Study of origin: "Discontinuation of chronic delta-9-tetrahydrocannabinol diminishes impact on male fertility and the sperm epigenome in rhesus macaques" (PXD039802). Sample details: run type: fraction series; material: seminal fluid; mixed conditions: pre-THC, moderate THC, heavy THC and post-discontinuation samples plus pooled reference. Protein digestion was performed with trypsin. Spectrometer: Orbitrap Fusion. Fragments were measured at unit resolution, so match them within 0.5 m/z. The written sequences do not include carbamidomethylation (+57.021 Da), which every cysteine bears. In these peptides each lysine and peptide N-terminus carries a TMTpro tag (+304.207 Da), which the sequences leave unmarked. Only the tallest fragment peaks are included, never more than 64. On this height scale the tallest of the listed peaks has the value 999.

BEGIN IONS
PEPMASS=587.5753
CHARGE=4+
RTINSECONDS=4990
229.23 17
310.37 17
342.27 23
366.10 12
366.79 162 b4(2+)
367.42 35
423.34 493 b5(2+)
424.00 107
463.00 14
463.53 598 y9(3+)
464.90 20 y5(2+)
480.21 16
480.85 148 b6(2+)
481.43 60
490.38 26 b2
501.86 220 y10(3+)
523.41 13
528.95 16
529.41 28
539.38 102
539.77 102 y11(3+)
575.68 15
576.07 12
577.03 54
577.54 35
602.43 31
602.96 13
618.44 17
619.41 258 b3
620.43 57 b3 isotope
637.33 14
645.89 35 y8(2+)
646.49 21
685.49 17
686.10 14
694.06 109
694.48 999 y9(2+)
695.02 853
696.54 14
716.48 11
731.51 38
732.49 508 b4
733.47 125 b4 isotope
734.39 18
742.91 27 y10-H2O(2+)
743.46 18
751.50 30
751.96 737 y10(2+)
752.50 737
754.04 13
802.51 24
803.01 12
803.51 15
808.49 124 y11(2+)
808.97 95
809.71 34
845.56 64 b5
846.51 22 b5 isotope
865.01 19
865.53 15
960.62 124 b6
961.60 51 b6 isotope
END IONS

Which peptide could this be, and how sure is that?
NAELIDPSFQWHGPK
Estimated probability: 0.99

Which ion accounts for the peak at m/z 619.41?
What appears at m/z 619.41 is b3, namely the first 3 residues (NAE), charge 1+.

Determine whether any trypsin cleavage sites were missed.
None present.

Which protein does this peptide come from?
Zona pellucida binding protein (ZPBP, A0A5F7Z7R6), residues 92 to 106.